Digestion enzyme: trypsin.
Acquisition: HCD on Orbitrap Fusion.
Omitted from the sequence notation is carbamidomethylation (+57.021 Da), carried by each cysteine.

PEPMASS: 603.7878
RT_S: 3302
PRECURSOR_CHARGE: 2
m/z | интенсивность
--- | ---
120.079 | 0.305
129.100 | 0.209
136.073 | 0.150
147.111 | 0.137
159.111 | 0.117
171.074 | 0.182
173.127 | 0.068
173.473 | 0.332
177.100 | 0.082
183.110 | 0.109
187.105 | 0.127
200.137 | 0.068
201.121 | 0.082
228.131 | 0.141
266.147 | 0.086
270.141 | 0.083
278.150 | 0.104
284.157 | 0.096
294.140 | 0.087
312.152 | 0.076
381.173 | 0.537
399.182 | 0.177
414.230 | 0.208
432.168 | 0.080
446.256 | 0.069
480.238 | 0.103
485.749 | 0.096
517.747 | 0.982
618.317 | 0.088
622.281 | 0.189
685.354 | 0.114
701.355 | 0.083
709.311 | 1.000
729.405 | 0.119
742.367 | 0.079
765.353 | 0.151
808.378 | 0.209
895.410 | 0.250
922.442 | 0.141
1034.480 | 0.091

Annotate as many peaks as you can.
709.311 y(6) | 381.173 b(4)-H2O | 895.410 y(8) | 129.100 y(1)-H2O | 808.378 y(7) | 622.281 y(5) | 171.074 a(2) | 399.182 b(4) | 147.111 y(1) | 187.105 internal SV | 159.111 internal SV-CO | 183.110 internal SI-H2O | 278.150 y(2) | 480.238 b(5)-H2O | 284.157 a(3) | 294.140 b(3)-H2O | 201.121 internal SI | 432.168 internal SSEQ | 312.152 b(3) | 173.127 internal SI-CO

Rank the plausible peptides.
[Gln->pyro-Glu]-QSISVSSEQMK [0.99]

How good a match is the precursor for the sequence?
Theoretical m/z 603.7872; mass error +1.0 ppm.

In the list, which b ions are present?
b3 and b4.

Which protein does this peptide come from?
Carbonic anhydrase (H4Q32_019997, A0ABQ8LGS8), residues 192 to 202 (not unique: other genes encoding it, 1).